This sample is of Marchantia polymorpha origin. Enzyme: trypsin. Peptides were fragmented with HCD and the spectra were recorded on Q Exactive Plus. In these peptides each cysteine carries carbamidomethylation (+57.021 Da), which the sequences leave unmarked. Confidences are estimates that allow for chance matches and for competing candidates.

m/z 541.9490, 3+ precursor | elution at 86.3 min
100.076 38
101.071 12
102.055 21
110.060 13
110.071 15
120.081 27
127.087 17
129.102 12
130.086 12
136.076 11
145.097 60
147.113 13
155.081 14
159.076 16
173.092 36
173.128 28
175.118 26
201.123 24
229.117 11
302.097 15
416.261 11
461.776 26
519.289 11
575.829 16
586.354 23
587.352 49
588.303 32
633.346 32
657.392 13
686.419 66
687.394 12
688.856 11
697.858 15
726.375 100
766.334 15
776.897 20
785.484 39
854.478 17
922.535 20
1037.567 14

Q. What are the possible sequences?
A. {"ATGEDLDHVVGELLR": "secure, 99%"}

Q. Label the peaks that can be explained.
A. 175.118 = y1, 587.352 = y5, 686.419 = y6, 785.484 = y7, 922.535 = y8, 461.776 = y8^2+, 1037.567 = y9, 519.289 = y9^2+, 575.829 = y10^2+, 633.346 = y11^2+, 697.858 = y12^2+, 726.375 = y13^2+, 776.897 = y14^2+, 173.092 = b2, 688.856 = y12-H2O^2+, 155.081 = b2-H2O, 145.097 = a2, 159.076 = internal-TG, 201.123 = internal-DL-CO, 229.117 = internal-DL, 302.097 = internal-GED, 102.055 = imm(E), 110.071 = imm(H)